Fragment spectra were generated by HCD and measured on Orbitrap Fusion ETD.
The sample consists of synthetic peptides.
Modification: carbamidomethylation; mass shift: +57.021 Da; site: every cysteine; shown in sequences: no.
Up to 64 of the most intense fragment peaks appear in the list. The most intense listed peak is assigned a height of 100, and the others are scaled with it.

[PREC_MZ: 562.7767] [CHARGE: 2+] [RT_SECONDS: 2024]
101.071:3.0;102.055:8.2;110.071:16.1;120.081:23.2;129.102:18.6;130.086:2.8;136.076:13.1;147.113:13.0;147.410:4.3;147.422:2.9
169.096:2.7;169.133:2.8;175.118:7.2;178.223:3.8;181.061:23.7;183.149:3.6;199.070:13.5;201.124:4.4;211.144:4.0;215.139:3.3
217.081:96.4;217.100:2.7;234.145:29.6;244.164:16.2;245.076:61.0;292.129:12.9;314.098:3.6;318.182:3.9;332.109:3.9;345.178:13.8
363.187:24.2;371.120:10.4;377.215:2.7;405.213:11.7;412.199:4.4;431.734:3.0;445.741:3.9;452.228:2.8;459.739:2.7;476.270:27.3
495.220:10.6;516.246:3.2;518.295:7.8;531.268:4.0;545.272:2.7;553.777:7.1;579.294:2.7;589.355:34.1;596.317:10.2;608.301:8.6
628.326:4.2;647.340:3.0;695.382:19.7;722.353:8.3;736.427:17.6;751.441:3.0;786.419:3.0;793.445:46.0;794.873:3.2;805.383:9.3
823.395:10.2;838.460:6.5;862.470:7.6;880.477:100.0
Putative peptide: DESGFLIESK 0.99
Modified residues: none | Molecular formula: C49H77N11O19 | Calculated mass: 1123.5397 Da | Error: -0.8 ppm | Share of listed intensity explained: 69% | Termini: one end was not made by the enzyme | Order not shown by the fragments: D1-E2
Marked peaks: 147.113 = y1 +K | 234.145 = y2 +S | 363.187 = y3 +E | 476.270 = y4 +I | 589.355 = y5 +L | 736.427 = y6 +F | 793.445 = y7 +G | 880.477 = y8 +S | 245.076 = b2 +DE | 332.109 = b3 +S | 129.102 = y1-H2O | 130.086 = y1-NH3 | 345.178 = y3-H2O | 862.470 = y8-H2O | 431.734 = y8-H2O 2+ | 314.098 = b3-H2O | 371.120 = b4-H2O | 217.081 = a2 | 553.777 = precursor-H2O 2+ | 292.129 = internal-SGF | 318.182 = internal-GFL | 405.213 = internal-SGFL | 102.055 = immonium E | 120.081 = immonium F